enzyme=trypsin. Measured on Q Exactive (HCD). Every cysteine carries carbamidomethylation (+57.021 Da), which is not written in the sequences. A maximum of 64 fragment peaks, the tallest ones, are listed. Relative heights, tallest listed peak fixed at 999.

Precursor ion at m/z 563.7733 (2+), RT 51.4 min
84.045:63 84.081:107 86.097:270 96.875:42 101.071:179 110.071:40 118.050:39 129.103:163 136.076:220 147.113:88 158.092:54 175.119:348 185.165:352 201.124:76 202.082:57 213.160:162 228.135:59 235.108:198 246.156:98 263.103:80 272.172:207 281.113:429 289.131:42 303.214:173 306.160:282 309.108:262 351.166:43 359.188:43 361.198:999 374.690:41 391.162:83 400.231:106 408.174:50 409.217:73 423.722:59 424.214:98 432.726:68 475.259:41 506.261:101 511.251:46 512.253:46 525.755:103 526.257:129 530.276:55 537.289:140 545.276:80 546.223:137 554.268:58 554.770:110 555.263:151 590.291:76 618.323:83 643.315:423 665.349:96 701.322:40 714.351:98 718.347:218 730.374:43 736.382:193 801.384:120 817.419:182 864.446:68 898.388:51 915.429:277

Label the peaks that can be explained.
175.119: y(1)
272.172: y(2)
400.231: y(3)
537.289: y(4)
665.349: y(5)
736.382: y(6)
864.446: y(7)
432.726: y(7)^2+
506.261: y(8)^2+
263.103: b(2)
391.162: b(3)
158.092: y(1)-17
424.214: y(7)-17^2+
235.108: a(2)
554.770: parent-18^2+
555.263: parent-17^2+
84.045: imm. Q-17
101.071: imm. Q
110.071: imm. H

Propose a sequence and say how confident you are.
DFQAQHQPR
Confidence in the match: 0.99

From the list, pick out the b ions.
b2 and b3.